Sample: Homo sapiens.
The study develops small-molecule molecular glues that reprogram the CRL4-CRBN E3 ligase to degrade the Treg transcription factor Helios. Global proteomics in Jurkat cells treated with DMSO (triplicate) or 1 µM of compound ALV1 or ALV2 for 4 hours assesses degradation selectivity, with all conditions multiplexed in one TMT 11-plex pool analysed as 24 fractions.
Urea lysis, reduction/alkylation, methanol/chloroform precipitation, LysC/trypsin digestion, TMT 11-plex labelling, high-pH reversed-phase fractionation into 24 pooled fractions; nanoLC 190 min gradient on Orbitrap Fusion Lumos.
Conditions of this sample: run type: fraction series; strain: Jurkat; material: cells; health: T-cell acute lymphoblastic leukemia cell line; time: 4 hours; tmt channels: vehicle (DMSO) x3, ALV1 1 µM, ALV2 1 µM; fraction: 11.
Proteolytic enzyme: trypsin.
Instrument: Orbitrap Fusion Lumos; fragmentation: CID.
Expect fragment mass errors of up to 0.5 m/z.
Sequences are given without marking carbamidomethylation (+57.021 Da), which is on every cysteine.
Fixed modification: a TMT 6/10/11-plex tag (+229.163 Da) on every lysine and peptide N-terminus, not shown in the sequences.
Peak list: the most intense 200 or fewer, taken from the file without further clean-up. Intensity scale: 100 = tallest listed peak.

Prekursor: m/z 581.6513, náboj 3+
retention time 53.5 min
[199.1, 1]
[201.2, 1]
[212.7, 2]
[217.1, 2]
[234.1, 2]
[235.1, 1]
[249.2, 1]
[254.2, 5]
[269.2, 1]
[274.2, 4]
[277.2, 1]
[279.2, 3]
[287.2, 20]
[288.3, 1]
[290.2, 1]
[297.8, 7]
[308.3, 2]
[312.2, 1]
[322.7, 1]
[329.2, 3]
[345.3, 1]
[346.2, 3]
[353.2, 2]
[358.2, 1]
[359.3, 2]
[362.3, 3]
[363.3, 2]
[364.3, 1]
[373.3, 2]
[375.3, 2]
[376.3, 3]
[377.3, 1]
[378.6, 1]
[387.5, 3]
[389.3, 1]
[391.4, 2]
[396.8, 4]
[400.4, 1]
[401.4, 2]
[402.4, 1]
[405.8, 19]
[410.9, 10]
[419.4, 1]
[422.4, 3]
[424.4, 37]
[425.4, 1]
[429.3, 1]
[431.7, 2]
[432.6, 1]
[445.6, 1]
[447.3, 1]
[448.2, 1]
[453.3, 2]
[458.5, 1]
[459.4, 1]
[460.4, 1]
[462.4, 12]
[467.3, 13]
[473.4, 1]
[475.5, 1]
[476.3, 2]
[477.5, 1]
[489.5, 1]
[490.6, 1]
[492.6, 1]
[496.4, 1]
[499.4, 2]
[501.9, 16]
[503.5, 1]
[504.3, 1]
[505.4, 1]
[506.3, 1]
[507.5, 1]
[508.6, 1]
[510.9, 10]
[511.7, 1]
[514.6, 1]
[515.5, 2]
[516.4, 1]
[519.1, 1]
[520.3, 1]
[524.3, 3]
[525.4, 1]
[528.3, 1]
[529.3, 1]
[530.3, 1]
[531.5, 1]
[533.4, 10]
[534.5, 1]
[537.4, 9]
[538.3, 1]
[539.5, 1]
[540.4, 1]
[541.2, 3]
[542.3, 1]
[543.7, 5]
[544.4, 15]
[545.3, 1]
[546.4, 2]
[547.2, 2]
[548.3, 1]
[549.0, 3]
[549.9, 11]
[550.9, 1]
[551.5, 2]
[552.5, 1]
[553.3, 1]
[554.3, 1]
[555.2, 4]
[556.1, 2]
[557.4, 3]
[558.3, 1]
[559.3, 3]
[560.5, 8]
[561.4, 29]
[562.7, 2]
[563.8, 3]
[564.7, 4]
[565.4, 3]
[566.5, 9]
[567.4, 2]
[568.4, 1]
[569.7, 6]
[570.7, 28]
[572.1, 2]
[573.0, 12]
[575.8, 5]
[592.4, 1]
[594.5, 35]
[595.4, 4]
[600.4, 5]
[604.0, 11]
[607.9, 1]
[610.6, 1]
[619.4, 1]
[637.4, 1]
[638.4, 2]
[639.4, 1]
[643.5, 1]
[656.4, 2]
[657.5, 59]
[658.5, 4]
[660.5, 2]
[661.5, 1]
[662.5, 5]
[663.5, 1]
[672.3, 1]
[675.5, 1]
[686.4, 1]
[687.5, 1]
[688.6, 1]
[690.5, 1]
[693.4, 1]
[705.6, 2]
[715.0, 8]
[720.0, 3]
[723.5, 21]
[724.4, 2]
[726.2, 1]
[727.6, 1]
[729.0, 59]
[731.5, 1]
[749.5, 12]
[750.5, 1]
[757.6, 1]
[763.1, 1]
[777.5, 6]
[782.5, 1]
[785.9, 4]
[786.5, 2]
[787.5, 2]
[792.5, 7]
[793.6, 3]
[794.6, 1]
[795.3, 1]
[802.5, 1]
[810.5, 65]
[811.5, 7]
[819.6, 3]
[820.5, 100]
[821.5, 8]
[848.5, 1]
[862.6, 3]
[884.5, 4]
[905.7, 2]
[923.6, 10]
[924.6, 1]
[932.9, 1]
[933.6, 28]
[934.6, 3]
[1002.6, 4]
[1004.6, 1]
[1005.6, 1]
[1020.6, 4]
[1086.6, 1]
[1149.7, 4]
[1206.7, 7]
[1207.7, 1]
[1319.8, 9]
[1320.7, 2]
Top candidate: no peptide assigned